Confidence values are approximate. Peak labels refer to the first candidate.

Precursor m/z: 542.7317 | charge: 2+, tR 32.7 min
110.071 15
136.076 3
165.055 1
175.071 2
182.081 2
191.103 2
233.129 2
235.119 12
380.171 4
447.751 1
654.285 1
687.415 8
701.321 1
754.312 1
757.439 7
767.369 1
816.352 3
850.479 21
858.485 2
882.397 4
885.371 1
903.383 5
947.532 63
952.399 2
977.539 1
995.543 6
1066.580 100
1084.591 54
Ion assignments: 182.081 is y1, 654.285 is y5, 767.369 is y6, 882.397 is y7, 701.321 is b6, 816.352 is b7, 903.383 is b8, 952.399 is y8-NH3, 885.371 is b8-H2O, 175.071 is a2, 136.076 is Y immonium
Call: DSDLRNDSY
Probability: 90%
Mods: none | Molecular formula: C43H65N13O20 | Bonds covered: 6 of 8 | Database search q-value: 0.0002 | Residues whose order the peaks leave open: D1-S2, R5-N6
Likely co-fragmented peptide: HPYQRIVTA (2+), giving 191.103 is y2, 235.119 is b2, 687.415 is y6, 850.479 is y7, 947.532 is y8, 995.543 is b8

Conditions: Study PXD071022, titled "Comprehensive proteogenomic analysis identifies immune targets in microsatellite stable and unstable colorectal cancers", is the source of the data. The material is from Homo sapiens. The sample: material: primary tumor tissue (large intestine); clinical group: mucinous adenocarcinoma; extract: HLA class I peptides (W6/32 immunoprecipitation). Enzyme: none (no digestion step). The instrument used was Orbitrap Ascend.